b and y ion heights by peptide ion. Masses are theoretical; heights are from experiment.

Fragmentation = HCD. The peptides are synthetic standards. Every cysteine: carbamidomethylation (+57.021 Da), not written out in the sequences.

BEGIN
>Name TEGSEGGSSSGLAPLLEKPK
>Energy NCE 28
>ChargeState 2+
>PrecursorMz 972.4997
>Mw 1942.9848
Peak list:
- 147.11 (20) y_1
- 231.10 (150) b_2
- 244.17 (460) y_2
- 288.12 (90) b_3
- 372.26 (290) y_3
- 375.15 (70) b_4
- 501.30 (220) y_4
- 504.19 (100) b_5
- 561.22 (40) b_6
- 614.39 (200) y_5
- 692.40 (10) y_14++
- 705.27 (70) b_8
- 720.91 (180) y_15++
- 727.47 (50) y_6
- 785.43 (160) y_16++
- 792.30 (30) b_9
- 824.52 (999) y_7
- 828.94 (130) y_17++
- 857.45 (719) y_18++
- 879.33 (30) b_10
- 895.56 (519) y_8
- 921.98 (90) y_19++
- 936.35 (20) b_11
- 1008.65 (120) y_9
- 1049.44 (120) b_12
- 1065.67 (350) y_10
- 1120.48 (250) b_13
- 1152.70 (330) y_11
- 1239.73 (320) y_12
- 1326.76 (180) y_13
- 1330.61 (60) b_15
- 1383.78 (170) y_14
- 1440.81 (340) y_15
- 1443.70 (40) b_16
- 1569.85 (50) y_16
- 1572.74 (50) b_17
- 1700.83 (30) b_18
- 1713.90 (30) y_18
END

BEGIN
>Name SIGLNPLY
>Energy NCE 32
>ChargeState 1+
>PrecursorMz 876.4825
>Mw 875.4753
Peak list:
- 201.12 (150) b_2
- 258.14 (410) b_3
- 295.17 (180) y_2
- 371.23 (90) b_4
- 392.22 (999) y_3
- 485.27 (140) b_5
- 506.26 (200) y_4
- 582.32 (90) b_6
- 695.41 (60) b_7
END

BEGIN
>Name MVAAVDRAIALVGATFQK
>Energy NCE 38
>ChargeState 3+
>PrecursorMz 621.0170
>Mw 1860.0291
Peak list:
- 147.11 (390) y_1
- 231.12 (939) b_2
- 275.17 (440) y_2
- 302.15 (360) b_3
- 373.19 (110) b_4
- 407.72 (30) b_8++
- 422.24 (500) y_3
- 523.29 (340) y_4
- 556.32 (90) b_11++
- 594.32 (160) y_5
- 637.88 (90) y_12++
- 651.35 (999) y_6
- 695.40 (40) y_13++
- 743.39 (120) b_7
- 744.93 (100) y_14++
- 750.41 (460) y_7
- 780.45 (210) y_15++
- 814.42 (220) b_8
- 815.97 (599) y_16++
- 863.50 (150) y_8
- 865.50 (180) y_17++
- 927.51 (170) b_9
- 934.54 (200) y_9
- 998.55 (579) b_10
- 1111.63 (250) b_11
- 1210.70 (120) b_12
END

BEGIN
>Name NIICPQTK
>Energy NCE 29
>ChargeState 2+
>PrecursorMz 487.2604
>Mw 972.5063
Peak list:
- 147.11 (20) y_1
- 228.13 (360) b_2
- 248.16 (50) y_2
- 317.15 (20) y_5++
- 341.22 (70) b_3
- 373.70 (40) y_6++
- 376.22 (30) y_3
- 473.27 (879) y_4
- 633.30 (490) y_5
- 746.39 (999) y_6
- 859.47 (10) y_7
END

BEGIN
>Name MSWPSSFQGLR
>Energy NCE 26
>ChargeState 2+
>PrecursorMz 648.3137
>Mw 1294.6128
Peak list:
- 175.12 (10) y_1
- 219.08 (40) b_2
- 345.22 (30) y_3
- 405.16 (70) b_3
- 446.24 (300) y_8++
- 473.28 (30) y_4
- 539.28 (420) y_9++
- 582.79 (10) y_10++
- 620.35 (50) y_5
- 707.38 (50) y_6
- 794.42 (80) y_7
- 891.47 (999) y_8
- 1077.55 (50) y_9
- 1164.58 (40) y_10
END

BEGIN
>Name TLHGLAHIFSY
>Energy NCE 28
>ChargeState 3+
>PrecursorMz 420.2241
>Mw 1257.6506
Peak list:
- 182.08 (669) y_1
- 215.14 (60) b_2
- 269.11 (120) y_2
- 352.20 (200) b_3
- 365.70 (999) b_7++
- 409.22 (40) b_4
- 422.25 (569) b_8++
- 495.78 (230) b_9++
- 522.30 (40) b_5
- 539.30 (250) b_10++
- 593.34 (150) b_6
- 730.40 (559) b_7
- 843.48 (60) b_8
END

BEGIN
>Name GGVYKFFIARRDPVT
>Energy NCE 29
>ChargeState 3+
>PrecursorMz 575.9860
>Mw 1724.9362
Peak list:
- 214.12 (143) b_3
- 316.19 (107) y_3
- 505.28 (214) b_5
- 537.81 (71) y_9++
- 570.32 (71) b_10++
- 611.34 (571) y_10++
- 675.39 (642) y_11++
- 705.89 (321) b_12++
- 756.92 (999) y_12++
- 806.45 (71) y_13++
END

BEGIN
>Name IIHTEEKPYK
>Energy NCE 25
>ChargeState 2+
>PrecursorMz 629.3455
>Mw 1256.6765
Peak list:
- 147.11 (30) y_1
- 227.18 (60) b_2
- 310.18 (20) y_2
- 364.23 (180) b_3
- 407.23 (90) y_3
- 465.28 (50) b_4
- 516.26 (999) y_8++
- 535.32 (70) y_4
- 556.29 (30) b_9++
- 572.80 (110) y_9++
- 594.32 (40) b_5
- 664.37 (40) y_5
- 723.37 (40) b_6
- 793.41 (60) y_6
- 851.46 (70) b_7
- 894.46 (190) y_7
- 1031.52 (150) y_8
- 1111.58 (40) b_9
END

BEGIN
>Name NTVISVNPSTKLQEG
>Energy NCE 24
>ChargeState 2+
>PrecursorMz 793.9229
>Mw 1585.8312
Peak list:
- 205.08 (91) y_2
- 216.10 (484) b_2
- 315.17 (999) b_3
- 333.14 (272) y_3
- 428.25 (515) b_4
- 515.28 (121) b_5
- 614.35 (151) b_6
- 627.86 (121) b_12++
- 691.89 (333) b_13++
- 728.39 (212) b_7
- 756.41 (424) b_14++
- 762.40 (121) y_7
- 859.45 (999) y_8
- 973.49 (757) y_9
- 1072.56 (212) y_10
- 1141.62 (151) b_11
- 1159.60 (969) y_11
- 1254.71 (545) b_12
- 1272.68 (605) y_12
- 1382.76 (242) b_13
END

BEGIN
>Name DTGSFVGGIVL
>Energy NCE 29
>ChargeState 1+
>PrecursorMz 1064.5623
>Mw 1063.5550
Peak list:
- 231.17 (229) y_2
- 361.14 (291) b_4
- 508.20 (500) b_5
- 557.37 (208) y_6
- 607.27 (978) b_6
- 664.29 (250) b_7
- 721.32 (999) b_8
- 834.40 (937) b_9
- 933.47 (312) b_10
END

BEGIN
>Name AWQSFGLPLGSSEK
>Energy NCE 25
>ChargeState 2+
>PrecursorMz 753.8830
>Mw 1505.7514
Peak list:
- 147.11 (20) y_1
- 258.12 (430) b_2
- 276.16 (10) y_2
- 363.19 (50) y_3
- 386.18 (260) b_3
- 450.22 (30) y_4
- 473.21 (140) b_4
- 507.24 (100) y_5
- 620.28 (60) b_5
- 625.32 (290) y_12++
- 677.30 (60) b_6
- 717.38 (999) y_7
- 718.36 (240) y_13++
- 790.39 (140) b_7
- 830.46 (140) y_8
- 887.48 (879) y_9
- 1000.53 (20) b_9
- 1034.55 (360) y_10
- 1121.58 (799) y_11
- 1249.64 (240) y_12
END

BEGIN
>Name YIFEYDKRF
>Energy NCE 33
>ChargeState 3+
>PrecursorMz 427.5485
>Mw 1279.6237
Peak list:
- 166.09 (220) y_1
- 277.15 (40) b_2
- 322.19 (110) y_2
- 364.69 (110) y_5++
- 429.21 (200) y_6++
- 450.28 (999) y_3
- 502.75 (320) y_7++
- 565.31 (250) y_4
- 728.37 (649) y_5
- 857.42 (829) y_6
- 1004.48 (240) y_7
END

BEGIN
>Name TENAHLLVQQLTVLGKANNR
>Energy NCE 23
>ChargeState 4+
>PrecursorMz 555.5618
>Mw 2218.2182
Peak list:
- 231.10 (333) b_2
- 333.66 (61) b_6++
- 386.72 (151) y_7++
- 390.21 (151) b_7++
- 436.26 (121) y_8++
- 439.74 (182) b_8++
- 447.92 (182) y_12+++
- 474.24 (61) y_4
- 480.95 (91) y_13+++
- 486.78 (666) y_9++
- 503.77 (212) b_9++
- 543.32 (666) y_10++
- 553.24 (61) b_5
- 567.80 (303) b_10++
- 602.02 (61) y_16+++
- 607.35 (878) y_11++
- 624.34 (91) b_11++
- 625.70 (61) y_17+++
- 659.36 (182) y_6
- 663.72 (999) y_18+++
- 666.32 (121) b_6
- 671.38 (726) y_12++
- 706.73 (212) y_19+++
- 720.92 (333) y_13++
- 772.44 (61) y_7
- 777.46 (151) y_14++
- 779.40 (394) b_7
- 878.47 (272) b_8
- 972.56 (61) y_9
- 1006.53 (61) b_9
END

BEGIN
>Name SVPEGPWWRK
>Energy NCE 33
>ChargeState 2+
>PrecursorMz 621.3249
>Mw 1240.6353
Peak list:
- 147.11 (40) y_1
- 187.11 (80) b_2
- 303.21 (30) y_2
- 386.72 (40) y_5++
- 415.23 (160) y_6++
- 479.75 (70) y_7++
- 489.29 (50) y_3
- 528.27 (999) y_8++
- 675.37 (40) y_4
- 772.43 (130) y_5
- 829.45 (569) y_6
- 958.49 (240) y_7
- 1055.54 (490) y_8
END